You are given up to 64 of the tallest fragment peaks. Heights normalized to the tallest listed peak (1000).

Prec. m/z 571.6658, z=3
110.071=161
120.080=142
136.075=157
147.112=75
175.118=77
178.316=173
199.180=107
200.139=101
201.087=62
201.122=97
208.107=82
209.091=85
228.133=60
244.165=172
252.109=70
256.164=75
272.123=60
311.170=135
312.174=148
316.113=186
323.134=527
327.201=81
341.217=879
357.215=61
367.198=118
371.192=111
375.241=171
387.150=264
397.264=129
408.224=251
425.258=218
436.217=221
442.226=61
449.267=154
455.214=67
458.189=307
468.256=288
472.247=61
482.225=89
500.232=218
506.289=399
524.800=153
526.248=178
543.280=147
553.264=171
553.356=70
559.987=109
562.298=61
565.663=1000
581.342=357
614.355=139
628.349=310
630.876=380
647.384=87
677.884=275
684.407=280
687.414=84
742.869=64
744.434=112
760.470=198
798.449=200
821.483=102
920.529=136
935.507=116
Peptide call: QPNLVLIHNPFVPPK
Reliability: 99%
Close rivals: none found
Modified residues: none
Formula: C82H129N21O19
Error: -1.0 ppm
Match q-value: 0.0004
Precursor neutral mass: 1711.976 Da
Residues whose order the peaks leave open: Q1-P2, P10-V12
Peak annotations: imm. H (110.071); imm. F (120.080); y1 (147.112); int(NL-CO) (200.139); b2-H2O (208.107); b2-NH3 (209.091); int(NL) (228.133); y2 (244.165); int(HN) (252.109); b3-NH3 (323.134); int(NLV) (327.201); y3 (341.217); b4-NH3 (436.217); b8-H2O²⁺ (449.267); y8²⁺ (468.256); b9-H2O²⁺ (506.289); y9²⁺ (524.800); prec-H2O³⁺ (565.663); y10²⁺ (581.342); b11-H2O²⁺ (628.349); y11²⁺ (630.876); b6-H2O (647.384); b12-H2O²⁺ (677.884); y6 (684.407); y12²⁺ (687.414); y13²⁺ (744.434); b7-H2O (760.470); y7 (798.449); y8 (935.507)

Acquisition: Species in the dataset: Yarrowia lipolytica and Rhodotorula toruloides. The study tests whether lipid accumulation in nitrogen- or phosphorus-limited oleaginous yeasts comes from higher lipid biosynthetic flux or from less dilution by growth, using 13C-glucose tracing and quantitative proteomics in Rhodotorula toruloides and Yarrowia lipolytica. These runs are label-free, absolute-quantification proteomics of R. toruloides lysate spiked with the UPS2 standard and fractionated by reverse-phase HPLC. Recorded for this sample: strain: IFO0880; material: cells; method: label-free data-dependent acquisition, Orbitrap Fusion Lumos. Proteins were proteolysed with trypsin. Which fragmentation method? HCD.